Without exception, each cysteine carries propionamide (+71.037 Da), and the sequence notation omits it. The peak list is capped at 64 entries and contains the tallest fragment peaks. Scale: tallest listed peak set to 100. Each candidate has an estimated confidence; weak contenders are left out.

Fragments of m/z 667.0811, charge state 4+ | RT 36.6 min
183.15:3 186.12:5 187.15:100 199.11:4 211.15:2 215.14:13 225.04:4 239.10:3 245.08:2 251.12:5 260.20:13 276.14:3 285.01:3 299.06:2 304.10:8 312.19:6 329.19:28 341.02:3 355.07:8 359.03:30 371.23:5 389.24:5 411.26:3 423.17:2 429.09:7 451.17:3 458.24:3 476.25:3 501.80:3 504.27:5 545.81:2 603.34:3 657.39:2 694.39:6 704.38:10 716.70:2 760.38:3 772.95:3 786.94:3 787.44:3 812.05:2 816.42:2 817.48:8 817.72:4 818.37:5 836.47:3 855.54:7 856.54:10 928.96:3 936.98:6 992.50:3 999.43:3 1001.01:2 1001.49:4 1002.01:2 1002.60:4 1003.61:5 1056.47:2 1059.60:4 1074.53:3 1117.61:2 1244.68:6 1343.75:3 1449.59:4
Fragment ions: 260.20 -> y2 +LK | 389.24 -> y3 +E | 504.27 -> y4 +D | 603.34 -> y5 +V | 704.38 -> y6 +T | 817.48 -> y7 +I | 1002.60 -> y9 +GK | 501.80 -> y9^2+ | 1117.61 -> y10 +D | 936.98 -> y16^2+ | 1001.01 -> y17^2+ +Q | 1074.53 -> y18^2+ +F | 716.70 -> y18^3+ | 760.38 -> y19^3+ +M | 817.72 -> y21^3+ +GD | 215.14 -> b2 +TI | 371.23 -> y3-H2O | 992.50 -> y17-NH3^2+ | 187.15 -> a2 | 186.12 -> GK internal | 245.08 -> DE internal | 276.14 -> FQ internal | 304.10 -> GDM internal | 451.17 -> GDMF internal | 1003.61 -> y9 13C
Candidate: TIGDMFQNQDRNQDGKITVDELK
Conf.: 0.99
Modified residues: none; Formula: C111H181N33O41S; Monoisotopic mass: 2664.2813 Da; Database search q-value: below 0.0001; From protein: Peptidyl-prolyl cis-trans isomerase FKBP10 (FKBP10, Q96AY3); Protein positions: 546-568; Taxon: Homo sapiens; Observed mass: 2664.295 Da

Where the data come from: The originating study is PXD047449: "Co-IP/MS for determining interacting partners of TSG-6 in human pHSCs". Source organism: Homo sapiens. Sample conditions: material: primary hepatic stellate cells; treatment: recombinant His-tagged TSG-6; time: 2 h; extract: anti-His tag co-immunoprecipitation. Protein cleavage by trypsin. Acquisition: HCD on Orbitrap Fusion.